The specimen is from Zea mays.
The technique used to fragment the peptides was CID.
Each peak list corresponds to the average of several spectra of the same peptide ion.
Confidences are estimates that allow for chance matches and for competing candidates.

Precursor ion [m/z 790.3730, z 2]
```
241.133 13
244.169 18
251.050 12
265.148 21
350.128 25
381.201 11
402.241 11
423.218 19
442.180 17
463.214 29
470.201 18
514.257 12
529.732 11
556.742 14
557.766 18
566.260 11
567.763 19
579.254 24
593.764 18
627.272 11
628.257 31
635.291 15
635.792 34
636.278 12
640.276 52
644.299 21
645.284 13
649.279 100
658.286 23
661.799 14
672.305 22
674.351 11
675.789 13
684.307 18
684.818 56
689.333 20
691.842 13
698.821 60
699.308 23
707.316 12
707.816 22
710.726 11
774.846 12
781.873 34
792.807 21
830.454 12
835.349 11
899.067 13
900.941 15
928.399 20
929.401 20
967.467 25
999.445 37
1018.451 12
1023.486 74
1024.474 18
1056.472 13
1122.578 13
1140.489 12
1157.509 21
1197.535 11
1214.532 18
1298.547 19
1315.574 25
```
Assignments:
- 265.148: y2 +VF
- 423.218: y4 +GT
- 1018.451: y10
- 350.128: b3 +GEY
- 463.214: b4 +I
- 928.399: b8
- 999.445: b9 +A
- 1056.472: b10 +G
- 1157.509: b11 +T
- 579.254: b11 2+
- 1214.532: b12 +G
- 1315.574: b13 +T
- 658.286: b13 2+
- 707.816: b14 2+ +V
- 1140.489: b11-NH3
- 1197.535: b12-NH3
- 1298.547: b13-NH3
- 649.279: b13-H2O 2+
- 698.821: b14-H2O 2+
- 699.308: b14-NH3 2+
- 781.873: p-NH3 2+
- 929.401: b8 M+1
Call: GEYIVDHNAGTGTVF (prob. 99%)
Mods: none
Elemental formula: C70H102N18O24
Calculated mass: 1578.7314 Da
Bonds covered: 10 of 14